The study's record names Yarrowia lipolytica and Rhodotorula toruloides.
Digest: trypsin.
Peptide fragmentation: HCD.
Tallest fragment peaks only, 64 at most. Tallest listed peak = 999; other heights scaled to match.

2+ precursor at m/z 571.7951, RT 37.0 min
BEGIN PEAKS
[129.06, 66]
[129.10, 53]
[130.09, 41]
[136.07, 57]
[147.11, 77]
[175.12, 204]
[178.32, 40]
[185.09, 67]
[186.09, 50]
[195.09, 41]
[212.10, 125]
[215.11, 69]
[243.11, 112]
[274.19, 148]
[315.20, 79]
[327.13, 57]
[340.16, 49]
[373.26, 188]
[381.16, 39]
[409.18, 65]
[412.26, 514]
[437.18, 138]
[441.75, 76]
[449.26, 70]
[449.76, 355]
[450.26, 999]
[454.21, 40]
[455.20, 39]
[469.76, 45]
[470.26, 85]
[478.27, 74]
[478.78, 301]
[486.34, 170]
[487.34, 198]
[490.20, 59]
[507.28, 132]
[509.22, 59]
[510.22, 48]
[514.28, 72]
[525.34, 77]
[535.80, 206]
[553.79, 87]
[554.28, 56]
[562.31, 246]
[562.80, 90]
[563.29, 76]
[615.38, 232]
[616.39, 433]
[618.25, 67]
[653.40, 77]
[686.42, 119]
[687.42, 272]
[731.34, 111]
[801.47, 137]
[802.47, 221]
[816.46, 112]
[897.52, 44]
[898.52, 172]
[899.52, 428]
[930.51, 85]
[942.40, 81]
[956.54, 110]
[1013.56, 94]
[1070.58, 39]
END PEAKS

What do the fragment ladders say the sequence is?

A precursor at m/z 571.7951 with charge 2+ means a neutral mass of 1141.576 Da.

y-ion ladder, read starting at the C-terminus, from H2O plus a proton (19.018):
y1 147.11: +128.09 = K
y3 315.20: +168.09 = a gap (could be A + P, in either order)
y4 412.26: +97.06 = P
y5 525.34: +113.08 = L/I
y6 653.40: +128.06 = Q
y7 816.46: +163.06 = Y
y8 930.51: +114.05 = N
From: last y ion; to: whole peptide (MH+); difference: 212.07 = a gap (could be D + P, in either order)

b-ion series, N-terminus onward, starting at 1.007 (a proton):
b? 327.13: +326.12 = possibly Y + Y
b? 490.20: +163.07 = Y
b? 618.25: +128.05 = Q
b? 731.34: +113.09 = L/I

These singly charged ions give only part of the sequence: [gap 212.07]NYQLP[gap 168.09]K. Read L as L or I.

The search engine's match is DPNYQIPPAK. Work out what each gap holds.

DP weighs 212.080, for the gap of 212.07.
PA weighs 168.090, for the gap of 168.09.
The peptide's calculated mass is 1141.577 Da.

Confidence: 99%
Peak assignments: y1-H2O at 129.10; y1-NH3 at 130.09; Y immonium at 136.07; y1 at 147.11; a2 at 185.09; y3 at 315.20; b3 at 327.13; y4 at 412.26; b4 at 490.20; y9²⁺ at 514.28; y5 at 525.34; p-NH3²⁺ at 563.29; b5 at 618.25; y6 at 653.40; b6 at 731.34; y7 at 816.46; y8 at 930.51
Apparently also in the isolation window: AGGGPNAEIVVR/2 at m/z 570.31, with b2 at 129.06; y1 at 175.12; b3 at 186.09; b4 at 243.11; y2 at 274.19; b5 at 340.16; y3 at 373.26; b6 at 454.21; y4 at 486.34; y5 at 615.38; y6 at 686.42; y8 at 897.52